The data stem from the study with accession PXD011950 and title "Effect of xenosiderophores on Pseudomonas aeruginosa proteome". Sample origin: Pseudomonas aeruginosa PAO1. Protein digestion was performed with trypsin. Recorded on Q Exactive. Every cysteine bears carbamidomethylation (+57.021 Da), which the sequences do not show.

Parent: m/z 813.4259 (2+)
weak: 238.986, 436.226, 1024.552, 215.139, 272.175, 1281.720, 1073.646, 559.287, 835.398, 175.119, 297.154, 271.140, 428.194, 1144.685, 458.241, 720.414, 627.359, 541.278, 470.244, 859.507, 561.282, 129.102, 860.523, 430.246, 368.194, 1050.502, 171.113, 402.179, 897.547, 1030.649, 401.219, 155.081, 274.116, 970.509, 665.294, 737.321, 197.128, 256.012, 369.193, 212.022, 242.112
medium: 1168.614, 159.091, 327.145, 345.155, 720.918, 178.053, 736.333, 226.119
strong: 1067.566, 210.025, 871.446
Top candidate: ASWITPVPGGVGPMTR
ID confidence: 90%
Also possible: n/a
Precursor mass error: -1.4 ppm; Explained intensity: 60%; Cleavages seen: 7 of 15; Protein's organism: Pseudomonas aeruginosa; Precursor neutral mass: 1624.837 Da
Labelled peaks: y1 (175.119); y5 (561.282); y9 (871.446); y9^2 (436.226); y10 (970.509); y11 (1067.566); y12 (1168.614); b3 (345.155); b4 (458.241); b5 (559.287); b3-H2O (327.145); b5-H2O (541.278); a4 (430.246); internal PG (155.081); internal PV (197.128); internal IT (215.139); internal GGVG (271.140); internal SW (274.116); internal PGGVG (368.194); internal WIT (401.219); imm(W) (159.091)